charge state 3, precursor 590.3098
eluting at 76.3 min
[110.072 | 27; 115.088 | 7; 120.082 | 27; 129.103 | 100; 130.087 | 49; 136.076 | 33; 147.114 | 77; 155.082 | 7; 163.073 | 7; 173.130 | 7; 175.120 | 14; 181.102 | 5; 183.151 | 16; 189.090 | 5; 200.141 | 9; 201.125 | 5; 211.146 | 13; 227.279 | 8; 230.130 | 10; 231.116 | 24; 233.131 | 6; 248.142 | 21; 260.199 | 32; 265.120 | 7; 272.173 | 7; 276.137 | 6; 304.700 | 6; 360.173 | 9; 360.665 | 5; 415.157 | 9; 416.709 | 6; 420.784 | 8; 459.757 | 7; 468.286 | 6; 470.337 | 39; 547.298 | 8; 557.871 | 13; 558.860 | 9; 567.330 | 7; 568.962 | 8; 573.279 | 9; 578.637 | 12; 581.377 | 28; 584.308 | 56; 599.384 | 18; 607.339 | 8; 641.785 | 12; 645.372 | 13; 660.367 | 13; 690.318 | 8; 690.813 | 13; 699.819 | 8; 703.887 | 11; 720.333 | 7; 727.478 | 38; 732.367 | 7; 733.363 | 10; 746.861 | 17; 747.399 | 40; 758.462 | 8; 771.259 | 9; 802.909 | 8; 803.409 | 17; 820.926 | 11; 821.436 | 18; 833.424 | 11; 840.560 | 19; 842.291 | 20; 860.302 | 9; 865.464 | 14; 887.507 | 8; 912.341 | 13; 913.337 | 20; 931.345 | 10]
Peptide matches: {"QFSSADEAALKEPIIK plus a sodium ion in place of a proton (+21.982 Da), site not determined": 0.90}
Observed mass: 1767.908 Da
Peak annotations:
mz,ion
120.082,imm. F
129.103,y1-H2O
130.087,y1-NH3
147.114,y1
183.151,int(PI-CO)
211.146,int(PI)
248.142,a2
260.199,y2
276.137,b2
420.784,y7^2+
468.286,int(LKEP)
470.337,y4
567.330,y10^2+
584.308,prec-H2O^3+
599.384,y5
641.785,b12-NH3^2+
660.367,y12^2+
690.318,b13-NH3^2+
703.887,y13^2+
727.478,y6
746.861,b14-NH3^2+
747.399,y14^2+
802.909,b15-H2O^2+
840.560,y7
912.341,b9-NH3

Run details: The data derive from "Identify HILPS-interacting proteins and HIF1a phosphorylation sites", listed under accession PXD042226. The sample was obtained from Homo sapiens. Sample details: material: RNA pull-down eluate; treatment: bait: biotinylated sense HILPS RNA. enzyme=trypsin. Acquired on Q Exactive with HCD.